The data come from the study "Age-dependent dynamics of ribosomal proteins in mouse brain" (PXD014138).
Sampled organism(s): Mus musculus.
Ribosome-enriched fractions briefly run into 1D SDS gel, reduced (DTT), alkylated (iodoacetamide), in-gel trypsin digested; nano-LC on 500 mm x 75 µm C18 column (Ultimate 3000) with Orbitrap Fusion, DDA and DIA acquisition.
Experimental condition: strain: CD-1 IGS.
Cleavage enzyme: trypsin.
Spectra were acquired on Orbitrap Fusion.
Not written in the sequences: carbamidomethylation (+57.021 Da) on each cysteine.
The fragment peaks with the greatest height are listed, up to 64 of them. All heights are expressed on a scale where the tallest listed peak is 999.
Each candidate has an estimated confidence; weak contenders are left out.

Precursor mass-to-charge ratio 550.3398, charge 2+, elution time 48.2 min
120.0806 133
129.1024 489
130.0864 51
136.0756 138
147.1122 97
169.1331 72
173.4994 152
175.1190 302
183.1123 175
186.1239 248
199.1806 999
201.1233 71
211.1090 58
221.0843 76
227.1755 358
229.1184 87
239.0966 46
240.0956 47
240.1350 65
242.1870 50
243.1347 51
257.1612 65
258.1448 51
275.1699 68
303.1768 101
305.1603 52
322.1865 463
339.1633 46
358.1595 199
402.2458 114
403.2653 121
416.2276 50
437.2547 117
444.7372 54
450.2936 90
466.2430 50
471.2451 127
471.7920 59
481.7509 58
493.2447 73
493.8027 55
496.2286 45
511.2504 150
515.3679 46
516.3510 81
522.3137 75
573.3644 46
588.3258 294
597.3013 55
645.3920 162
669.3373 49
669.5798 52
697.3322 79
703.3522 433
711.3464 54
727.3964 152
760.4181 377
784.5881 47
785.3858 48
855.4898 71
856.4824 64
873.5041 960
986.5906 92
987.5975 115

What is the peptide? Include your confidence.
IILDELKQK
Estimated confidence: confident

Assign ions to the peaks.
* 147.1122 = y1
* 275.1699 = y2
* 403.2653 = y3
* 516.3510 = y4
* 645.3920 = y5
* 760.4181 = y6
* 873.5041 = y7
* 437.2547 = y7^2+
* 986.5906 = y8
* 493.8027 = y8^2+
* 227.1755 = b2
* 129.1024 = y1-H2O
* 130.0864 = y1-NH3
* 257.1612 = y2-H2O
* 258.1448 = y2-NH3
* 855.4898 = y7-H2O
* 856.4824 = y7-NH3
* 199.1806 = a2
* 358.1595 = internal LDE
* 471.2451 = internal ILDE

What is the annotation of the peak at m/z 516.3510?
The signal at m/z 516.3510 is annotated y4: the last 4 residues (LKQK), charge 1+.

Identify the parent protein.
UDP-glucuronosyltransferase (Ugt2b36, Q3UEP4), residues 41 to 49.

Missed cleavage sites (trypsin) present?
Yes: after K7 (1 in all).

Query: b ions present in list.
b2.